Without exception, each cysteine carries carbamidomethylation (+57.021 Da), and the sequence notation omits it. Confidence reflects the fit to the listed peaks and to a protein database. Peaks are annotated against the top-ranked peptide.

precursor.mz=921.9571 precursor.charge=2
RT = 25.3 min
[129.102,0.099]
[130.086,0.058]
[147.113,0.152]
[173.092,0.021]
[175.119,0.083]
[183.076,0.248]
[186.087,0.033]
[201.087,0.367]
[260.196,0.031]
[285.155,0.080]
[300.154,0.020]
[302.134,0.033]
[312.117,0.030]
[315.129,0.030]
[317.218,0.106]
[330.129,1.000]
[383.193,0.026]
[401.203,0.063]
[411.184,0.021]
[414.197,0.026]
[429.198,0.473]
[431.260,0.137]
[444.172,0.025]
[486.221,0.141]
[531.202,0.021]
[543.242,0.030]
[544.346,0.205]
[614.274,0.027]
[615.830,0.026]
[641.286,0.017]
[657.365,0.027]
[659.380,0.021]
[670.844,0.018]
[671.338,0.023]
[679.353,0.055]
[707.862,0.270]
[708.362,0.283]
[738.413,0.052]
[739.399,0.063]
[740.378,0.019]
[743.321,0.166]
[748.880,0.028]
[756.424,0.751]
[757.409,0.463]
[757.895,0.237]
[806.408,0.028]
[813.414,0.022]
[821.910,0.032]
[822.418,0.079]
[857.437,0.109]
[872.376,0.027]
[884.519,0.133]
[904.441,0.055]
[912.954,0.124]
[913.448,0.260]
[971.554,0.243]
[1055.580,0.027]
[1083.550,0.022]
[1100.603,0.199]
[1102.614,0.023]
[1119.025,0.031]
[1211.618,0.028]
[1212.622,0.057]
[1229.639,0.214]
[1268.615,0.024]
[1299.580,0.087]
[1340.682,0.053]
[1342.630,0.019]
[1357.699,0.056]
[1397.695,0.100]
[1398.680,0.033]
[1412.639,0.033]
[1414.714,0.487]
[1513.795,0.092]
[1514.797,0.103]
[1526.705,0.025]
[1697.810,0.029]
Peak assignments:
147.11	y1 +K
260.20	y2 +L
317.22	y3 +G
431.26	y4 +N
544.35	y5 +I
659.38	y6 +D
756.42	y7 +P
884.52	y8 +K
971.55	y9 +S
1100.60	y10 +E
1229.64	y11 +E
1357.70	y12 +Q
679.35	y12(2+)
1414.71	y13 +G
707.86	y13(2+)
1513.80	y14 +V
757.41	y14(2+)
821.91	y15(2+) +E
857.44	y16(2+) +A
201.09	b2 +(+42.01)-SA
330.13	b3 +E
429.20	b4 +V
486.22	b5 +G
614.27	b6 +Q
743.32	b7 +E
872.38	b8 +E
1299.58	b12
1412.64	b13 +I
1526.71	b14 +N
129.10	y1-H2O
130.09	y1-NH3
738.41	y7-H2O
739.40	y7-NH3
1211.62	y11-H2O
1212.62	y11-NH3
1340.68	y12-NH3
670.84	y12-NH3(2+)
1397.70	y13-NH3
748.88	y14-NH3(2+)
813.41	y15-NH3(2+)
183.08	b2-H2O
312.12	b3-H2O
411.18	b4-H2O
641.29	b12-H2O(2+)
173.09	a2
302.13	a3
401.20	a4
912.95	precursor-H2O(2+)
913.45	precursor-NH3(2+)
186.09	internal-GQ
285.16	internal-VGQ
300.15	internal-AEV
315.13	internal-GQE
414.20	internal-EVGQ
444.17	internal-GQEE
708.36	y13(2+) M+1
1514.80	y14 M+1
Peptide candidates:
1) (+42.01)-SAEVGQEESKPDINGLK (0.99)
Monoisotopic mass: 1841.9007 Da
Error: -0.6 ppm
Share of listed intensity explained: 90%
Cleavages seen: 16 of 16
Protein match: RRM domain-containing protein (NEZAVI_LOCUS10099, A0A9P0MSG6)
Species: Nezara viridula
Observed mass: 1841.900 Da
Residues whose order the peaks leave open: none

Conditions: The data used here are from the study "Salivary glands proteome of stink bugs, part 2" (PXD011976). Sample origin: Nezara viridula. Conditions of this sample: material: salivary glands; sex and stage: mature female; extract: soluble protein extract, trypsin digest. The protease used was trypsin. The instrument used was Q Exactive Plus.